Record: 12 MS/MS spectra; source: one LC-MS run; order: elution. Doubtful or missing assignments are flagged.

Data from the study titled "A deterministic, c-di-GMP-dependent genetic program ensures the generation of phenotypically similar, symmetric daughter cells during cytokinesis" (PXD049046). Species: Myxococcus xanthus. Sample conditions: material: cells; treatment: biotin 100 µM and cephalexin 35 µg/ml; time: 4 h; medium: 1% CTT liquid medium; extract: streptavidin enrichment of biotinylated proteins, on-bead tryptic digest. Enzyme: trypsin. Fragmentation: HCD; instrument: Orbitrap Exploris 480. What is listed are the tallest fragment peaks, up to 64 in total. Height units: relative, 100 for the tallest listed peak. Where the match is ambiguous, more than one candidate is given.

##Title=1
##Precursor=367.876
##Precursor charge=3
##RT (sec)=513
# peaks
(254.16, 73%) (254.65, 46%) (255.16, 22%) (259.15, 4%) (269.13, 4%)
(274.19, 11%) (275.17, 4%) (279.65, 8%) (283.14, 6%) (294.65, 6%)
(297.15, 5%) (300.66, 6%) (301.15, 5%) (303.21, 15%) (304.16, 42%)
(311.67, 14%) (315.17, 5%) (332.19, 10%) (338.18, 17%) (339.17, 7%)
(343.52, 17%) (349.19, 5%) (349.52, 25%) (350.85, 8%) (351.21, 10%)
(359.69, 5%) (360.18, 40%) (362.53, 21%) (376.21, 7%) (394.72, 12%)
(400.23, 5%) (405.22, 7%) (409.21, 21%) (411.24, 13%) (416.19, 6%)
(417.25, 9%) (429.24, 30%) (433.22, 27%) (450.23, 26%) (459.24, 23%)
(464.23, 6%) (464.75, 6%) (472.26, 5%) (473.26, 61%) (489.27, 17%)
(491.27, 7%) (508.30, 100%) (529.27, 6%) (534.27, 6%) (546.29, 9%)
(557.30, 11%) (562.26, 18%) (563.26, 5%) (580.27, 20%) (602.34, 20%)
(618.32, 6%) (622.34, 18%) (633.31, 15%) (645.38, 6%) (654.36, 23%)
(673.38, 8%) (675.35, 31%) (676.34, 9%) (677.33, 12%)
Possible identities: {"RPPPPGAPGAGK": "almost certain, 99%"}
Annotated peaks:
- b2, 254.16
- y11(2+), 473.26
- y5, 429.24
- y8, 654.36
- b6, 602.34
- y7, 557.30
- y4, 332.19
- b3, 351.21
- b7, 673.38
- y9(2+), 376.21
- b9-H2O(2+), 405.22
- a7, 645.38
- y11-NH3(2+), 464.75
- int. GAPG, 283.14
- y4-NH3, 315.17
- int. PPPG, 349.19
- int. APGA, 297.15
- y3, 275.17

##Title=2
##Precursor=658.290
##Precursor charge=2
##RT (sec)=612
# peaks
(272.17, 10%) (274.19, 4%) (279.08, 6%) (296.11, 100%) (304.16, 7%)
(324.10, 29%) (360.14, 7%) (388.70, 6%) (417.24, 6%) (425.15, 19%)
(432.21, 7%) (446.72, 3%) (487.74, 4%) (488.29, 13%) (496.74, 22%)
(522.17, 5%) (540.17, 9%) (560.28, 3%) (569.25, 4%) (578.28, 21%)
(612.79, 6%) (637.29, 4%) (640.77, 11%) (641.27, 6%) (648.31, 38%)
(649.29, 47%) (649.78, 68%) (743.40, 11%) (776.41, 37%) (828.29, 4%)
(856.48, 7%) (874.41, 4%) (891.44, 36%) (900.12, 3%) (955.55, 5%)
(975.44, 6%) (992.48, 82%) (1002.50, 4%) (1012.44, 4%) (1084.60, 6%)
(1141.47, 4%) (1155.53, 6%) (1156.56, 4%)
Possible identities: {"C(cam)YTDKC(cam)AIER": "almost certain, 99%"}
Annotated peaks:
- a2, 296.11
- y8, 992.48
- parent-NH3(2+), 649.78
- parent-H2O(2+), 649.29
- y5, 648.31
- y6, 776.41
- y7, 891.44
- b2, 324.10
- y8(2+), 496.74
- y9(2+), 578.28
- b3, 425.15
- b4, 540.17
- y2, 304.16
- y6(2+), 388.70
- y9, 1155.53
- y3, 417.24
- y8-NH3, 975.44
- b4-H2O, 522.17
- b6, 828.29
- y7-NH3, 874.41
- y8-H2O(2+), 487.74
- b8, 1012.44
- b9, 1141.47

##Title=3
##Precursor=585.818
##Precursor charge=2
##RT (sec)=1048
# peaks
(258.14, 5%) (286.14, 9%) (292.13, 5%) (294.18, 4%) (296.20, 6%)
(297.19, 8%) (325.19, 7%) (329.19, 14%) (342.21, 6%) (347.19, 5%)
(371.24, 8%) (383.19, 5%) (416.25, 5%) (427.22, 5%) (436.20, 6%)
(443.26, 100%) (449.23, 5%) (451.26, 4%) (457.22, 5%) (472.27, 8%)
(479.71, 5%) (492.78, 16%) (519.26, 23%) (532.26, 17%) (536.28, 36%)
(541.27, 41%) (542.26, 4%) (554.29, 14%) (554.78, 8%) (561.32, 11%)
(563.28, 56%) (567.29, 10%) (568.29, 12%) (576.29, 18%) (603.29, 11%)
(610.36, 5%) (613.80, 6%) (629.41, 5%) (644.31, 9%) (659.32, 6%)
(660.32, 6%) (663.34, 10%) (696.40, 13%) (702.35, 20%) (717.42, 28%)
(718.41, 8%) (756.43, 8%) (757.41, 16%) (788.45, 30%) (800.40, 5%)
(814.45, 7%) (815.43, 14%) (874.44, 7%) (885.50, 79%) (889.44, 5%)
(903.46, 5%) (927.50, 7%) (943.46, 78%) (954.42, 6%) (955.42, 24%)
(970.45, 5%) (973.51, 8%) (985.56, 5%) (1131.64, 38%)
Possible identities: {"VKGELWEGPR": "almost certain, 99%"}
Annotated peaks:
- y8, 943.46
- y9(2+), 536.28
- y6, 757.41
- y5, 644.31

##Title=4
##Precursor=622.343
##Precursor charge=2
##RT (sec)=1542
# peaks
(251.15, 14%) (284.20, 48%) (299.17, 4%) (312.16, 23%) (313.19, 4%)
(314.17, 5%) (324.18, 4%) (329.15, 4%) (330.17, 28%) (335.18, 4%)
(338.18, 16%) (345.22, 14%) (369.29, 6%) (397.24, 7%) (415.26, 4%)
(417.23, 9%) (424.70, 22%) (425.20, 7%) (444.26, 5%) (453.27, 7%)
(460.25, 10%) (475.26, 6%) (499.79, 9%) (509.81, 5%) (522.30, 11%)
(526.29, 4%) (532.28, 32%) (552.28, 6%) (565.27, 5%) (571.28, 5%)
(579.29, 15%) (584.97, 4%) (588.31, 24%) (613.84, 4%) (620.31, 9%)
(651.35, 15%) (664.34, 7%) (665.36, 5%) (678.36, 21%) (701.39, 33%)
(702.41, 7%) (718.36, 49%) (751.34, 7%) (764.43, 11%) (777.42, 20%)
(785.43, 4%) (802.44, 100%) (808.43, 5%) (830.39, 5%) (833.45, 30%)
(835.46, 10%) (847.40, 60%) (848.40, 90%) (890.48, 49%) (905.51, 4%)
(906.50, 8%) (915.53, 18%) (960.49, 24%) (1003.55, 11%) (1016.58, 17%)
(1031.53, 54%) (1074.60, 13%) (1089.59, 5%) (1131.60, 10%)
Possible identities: {"VLAIEWGGSGVR": "almost certain, 99%"}
Annotated peaks:
- y8, 847.40
- y10, 1031.53
- y7, 718.36
- b3, 284.20
- y6, 532.28
- y9, 960.49
- y5, 475.26
- int. AIE, 314.17
Further peaks fit a co-eluting peptide: LDTITLQDLGR, 2+, precursor 622.85. Ions: b3 330.17, y3 345.22, y4 460.25, y5 588.31, y6 701.39, y7 802.44, y8 915.53, y9 1016.58, y10 1131.60

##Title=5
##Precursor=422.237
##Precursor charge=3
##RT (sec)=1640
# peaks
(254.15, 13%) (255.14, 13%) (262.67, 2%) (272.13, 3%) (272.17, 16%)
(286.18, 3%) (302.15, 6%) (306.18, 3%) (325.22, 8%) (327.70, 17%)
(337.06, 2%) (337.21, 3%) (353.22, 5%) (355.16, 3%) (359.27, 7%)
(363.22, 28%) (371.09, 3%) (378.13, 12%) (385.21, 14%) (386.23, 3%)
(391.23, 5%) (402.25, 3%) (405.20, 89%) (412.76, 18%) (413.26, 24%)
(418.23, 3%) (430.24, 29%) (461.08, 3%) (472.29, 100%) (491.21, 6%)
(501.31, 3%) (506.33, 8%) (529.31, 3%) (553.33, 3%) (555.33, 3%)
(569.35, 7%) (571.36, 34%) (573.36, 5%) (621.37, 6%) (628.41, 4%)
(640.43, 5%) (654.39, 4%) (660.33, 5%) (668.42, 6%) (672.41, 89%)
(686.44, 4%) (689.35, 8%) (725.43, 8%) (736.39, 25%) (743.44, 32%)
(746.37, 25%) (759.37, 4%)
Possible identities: {"KGPFVDDFLVK": "highly likely, 90%"}
Annotated peaks:
- b4, 430.24
- y6, 736.39
- y4, 506.33
- y3, 359.27
- y5, 621.37
- b7, 759.37
- y7(2+), 418.23
- b5, 529.31
Further peaks fit a co-eluting peptide: VATVSLPR, 2+, precursor 421.76. Ions: y4 472.29, y5 571.36, y6 672.41, y7 743.44

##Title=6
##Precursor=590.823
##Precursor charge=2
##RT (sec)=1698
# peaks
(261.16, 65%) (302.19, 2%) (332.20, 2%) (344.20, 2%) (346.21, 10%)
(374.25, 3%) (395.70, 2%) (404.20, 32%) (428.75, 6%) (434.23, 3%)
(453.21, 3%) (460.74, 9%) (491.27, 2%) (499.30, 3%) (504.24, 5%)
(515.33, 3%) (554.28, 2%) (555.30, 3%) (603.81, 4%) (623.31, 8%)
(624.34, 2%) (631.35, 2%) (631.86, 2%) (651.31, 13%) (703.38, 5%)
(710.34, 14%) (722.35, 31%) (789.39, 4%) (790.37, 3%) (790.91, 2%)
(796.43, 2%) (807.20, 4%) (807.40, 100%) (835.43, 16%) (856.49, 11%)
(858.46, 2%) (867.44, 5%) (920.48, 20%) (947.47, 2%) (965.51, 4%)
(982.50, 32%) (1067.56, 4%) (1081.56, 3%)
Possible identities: {"VVFIAFEEAR": "almost certain, 99%"}
Annotated peaks:
- y8, 982.50
- y6, 722.35
- y7, 835.43
- y5, 651.31
- b3, 346.21
- y4, 504.24
- y9, 1081.56
- int. FIA, 332.20

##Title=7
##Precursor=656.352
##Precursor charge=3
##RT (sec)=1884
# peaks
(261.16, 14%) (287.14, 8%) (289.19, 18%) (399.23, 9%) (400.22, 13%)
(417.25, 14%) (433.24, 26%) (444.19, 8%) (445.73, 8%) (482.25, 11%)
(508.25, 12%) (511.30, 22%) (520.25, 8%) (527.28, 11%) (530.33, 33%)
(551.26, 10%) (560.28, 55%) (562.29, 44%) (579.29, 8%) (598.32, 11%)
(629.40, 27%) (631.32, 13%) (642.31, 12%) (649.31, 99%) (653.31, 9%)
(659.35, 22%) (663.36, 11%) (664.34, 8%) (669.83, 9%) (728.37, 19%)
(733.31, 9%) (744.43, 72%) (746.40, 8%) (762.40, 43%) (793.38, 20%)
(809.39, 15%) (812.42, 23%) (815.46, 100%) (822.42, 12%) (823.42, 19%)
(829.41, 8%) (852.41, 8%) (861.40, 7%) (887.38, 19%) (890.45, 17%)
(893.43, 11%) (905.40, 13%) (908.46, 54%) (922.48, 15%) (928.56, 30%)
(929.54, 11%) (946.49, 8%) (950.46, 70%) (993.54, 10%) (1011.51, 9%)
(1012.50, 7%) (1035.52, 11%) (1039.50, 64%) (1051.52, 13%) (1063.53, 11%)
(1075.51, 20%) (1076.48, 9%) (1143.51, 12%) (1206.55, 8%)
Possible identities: {"AIGVHNATSGMIADVIQAAK": "about even, 45%", "AIGVHNATSGMLADVIQAAK": "about even, 45%"}
The sequence fits with Ile and with Leu.
Annotated peaks under the best match:
- y8, 815.46
- y7, 744.43
- b11, 1039.50
- b10, 908.46
- y5, 530.33
- y6, 629.40
- y3, 289.19
- b10-H2O, 890.45
- y4, 417.25
- y4-NH3, 400.22
- b7, 663.36
- y8-H2O(2+), 399.23
- b14(2+), 669.83
- b11(2+), 520.25
- b10-H2O(2+), 445.73
- b8-H2O, 746.40
- int. NAT, 287.14
Further peaks fit a co-eluting peptide: ALGMEAC(cam)ATLGMLSESQAK, 3+, precursor 656.65. Ions: y4 433.24, y5 562.29, y6 649.31, y7 762.40, y9 950.46

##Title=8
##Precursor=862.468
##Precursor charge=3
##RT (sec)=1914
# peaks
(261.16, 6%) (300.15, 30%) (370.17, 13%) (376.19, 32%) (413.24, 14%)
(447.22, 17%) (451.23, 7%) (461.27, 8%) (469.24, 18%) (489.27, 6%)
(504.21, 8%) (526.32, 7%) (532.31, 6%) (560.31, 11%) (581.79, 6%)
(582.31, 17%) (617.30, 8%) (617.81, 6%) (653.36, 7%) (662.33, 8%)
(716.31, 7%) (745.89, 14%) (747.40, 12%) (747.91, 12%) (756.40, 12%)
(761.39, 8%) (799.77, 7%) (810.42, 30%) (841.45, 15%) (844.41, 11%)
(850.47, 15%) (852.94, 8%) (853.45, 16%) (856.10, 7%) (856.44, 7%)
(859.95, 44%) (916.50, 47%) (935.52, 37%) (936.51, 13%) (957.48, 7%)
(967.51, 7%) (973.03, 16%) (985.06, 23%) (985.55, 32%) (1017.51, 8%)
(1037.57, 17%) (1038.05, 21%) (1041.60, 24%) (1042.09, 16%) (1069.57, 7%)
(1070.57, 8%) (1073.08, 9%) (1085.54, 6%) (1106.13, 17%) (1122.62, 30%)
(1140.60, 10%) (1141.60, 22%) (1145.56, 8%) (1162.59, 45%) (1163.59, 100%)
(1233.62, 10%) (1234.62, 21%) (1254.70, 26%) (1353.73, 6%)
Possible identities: {"TSWELVGIRPTQAGTC(cam)IIEAVKR": "about even, 60%"}
Annotated peaks:
- y17(2+), 935.52
- y18(2+) isotope, 985.55
- b10-NH3, 1122.62
- y19(2+), 1041.60
- y18(2+), 985.06
- y20(2+), 1106.13
- y15-H2O(2+), 841.45
- y15(2+), 850.47
- b4, 504.21
- b5, 617.30

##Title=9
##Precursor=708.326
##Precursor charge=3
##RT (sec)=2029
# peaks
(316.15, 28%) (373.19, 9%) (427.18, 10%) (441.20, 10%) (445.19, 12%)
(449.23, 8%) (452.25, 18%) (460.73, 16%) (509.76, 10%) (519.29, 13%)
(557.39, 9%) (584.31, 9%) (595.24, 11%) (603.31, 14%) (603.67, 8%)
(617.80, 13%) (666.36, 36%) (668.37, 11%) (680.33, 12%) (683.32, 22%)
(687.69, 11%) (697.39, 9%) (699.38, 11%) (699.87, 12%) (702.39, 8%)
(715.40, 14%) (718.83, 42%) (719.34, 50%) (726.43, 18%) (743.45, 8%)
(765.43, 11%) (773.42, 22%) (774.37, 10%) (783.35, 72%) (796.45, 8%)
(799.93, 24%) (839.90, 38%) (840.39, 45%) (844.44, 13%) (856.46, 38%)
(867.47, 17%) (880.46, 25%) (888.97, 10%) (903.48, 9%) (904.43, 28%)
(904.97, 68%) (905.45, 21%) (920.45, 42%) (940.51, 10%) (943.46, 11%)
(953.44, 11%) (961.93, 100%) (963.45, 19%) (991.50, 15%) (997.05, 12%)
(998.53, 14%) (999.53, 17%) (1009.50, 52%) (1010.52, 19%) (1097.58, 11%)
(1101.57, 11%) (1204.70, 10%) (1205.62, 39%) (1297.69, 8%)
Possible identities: {"SLDELEAMTDDAC(cam)DILRR": "almost certain, 99%"}
Annotated peaks:
- y16(2+), 961.93
- y13(2+), 783.35
- y12(2+) isotope, 719.34
- y14(2+) isotope, 840.39
- y12(2+), 718.83
- y14(2+), 839.90
- b3, 316.15
- y15(2+), 904.43
- y11(2+), 683.32
- y7(2+), 452.25
- y10(2+), 617.80
- b4, 445.19
- b4-H2O, 427.18
- y8(2+), 509.76
- y4, 557.39
- y7, 903.48
Further peaks fit a co-eluting peptide: AATASTVLVLQQSDFEAVMAQSPSLHK, 4+, precursor 708.12. Ions: y6 668.37, b8 715.40, y8 867.47, y10 1097.58

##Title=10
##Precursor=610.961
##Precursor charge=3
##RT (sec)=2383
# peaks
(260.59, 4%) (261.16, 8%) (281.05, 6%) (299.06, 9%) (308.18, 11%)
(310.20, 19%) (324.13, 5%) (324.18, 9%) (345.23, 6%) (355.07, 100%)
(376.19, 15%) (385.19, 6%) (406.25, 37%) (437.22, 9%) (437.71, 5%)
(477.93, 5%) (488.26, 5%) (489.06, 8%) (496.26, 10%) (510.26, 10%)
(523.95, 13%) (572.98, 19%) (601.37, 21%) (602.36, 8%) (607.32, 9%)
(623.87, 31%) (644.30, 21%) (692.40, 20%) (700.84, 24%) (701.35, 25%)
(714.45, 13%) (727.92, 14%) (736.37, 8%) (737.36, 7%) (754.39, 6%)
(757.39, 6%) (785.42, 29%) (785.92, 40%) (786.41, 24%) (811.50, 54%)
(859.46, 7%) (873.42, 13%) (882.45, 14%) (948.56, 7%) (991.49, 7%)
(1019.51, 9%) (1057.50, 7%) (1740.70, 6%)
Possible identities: {"EMGLLDDALHEFDVAR": "highly likely, 90%"}
Annotated peaks:
- y12(2+) isotope, 701.35
- y12(2+), 700.84
- y11(2+), 644.30
- y7, 873.42
- y7(2+), 437.22
- y5, 607.32
- y6, 736.37
- y3, 345.23
- y13(2+), 757.39
Further peaks fit a co-eluting peptide: LFDAHGLGAHPLAELLR, 3+, precursor 610.67. Ions: b2 261.16, b3 376.19, y5 601.37, y6 714.45, b7 754.39, y7 811.50, b9 882.45, b10 1019.51

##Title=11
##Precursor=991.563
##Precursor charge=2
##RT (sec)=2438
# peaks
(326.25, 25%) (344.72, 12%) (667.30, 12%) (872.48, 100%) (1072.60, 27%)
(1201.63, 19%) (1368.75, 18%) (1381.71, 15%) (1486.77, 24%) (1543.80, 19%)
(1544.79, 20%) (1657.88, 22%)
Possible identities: {"LLVLGGDLESIPAELISSR": "highly likely, 90%"}
Annotated peaks:
- y8, 872.48
- y10, 1072.60
- b3, 326.25
- y14, 1486.77
- y15, 1543.80
- y11, 1201.63

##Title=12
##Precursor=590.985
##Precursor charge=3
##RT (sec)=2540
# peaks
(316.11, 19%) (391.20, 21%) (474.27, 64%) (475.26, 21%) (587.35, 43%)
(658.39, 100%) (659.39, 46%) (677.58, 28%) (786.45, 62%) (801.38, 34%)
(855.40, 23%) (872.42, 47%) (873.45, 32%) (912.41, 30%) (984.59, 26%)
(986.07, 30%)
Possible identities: {"QPLAFDEALQAIIDAR": "highly likely, 90%"}
Annotated peaks:
- y6, 658.39
- y4, 474.27
- y7, 786.45
- b8, 872.42
- y5, 587.35
- b7, 801.38
- b8-NH3, 855.40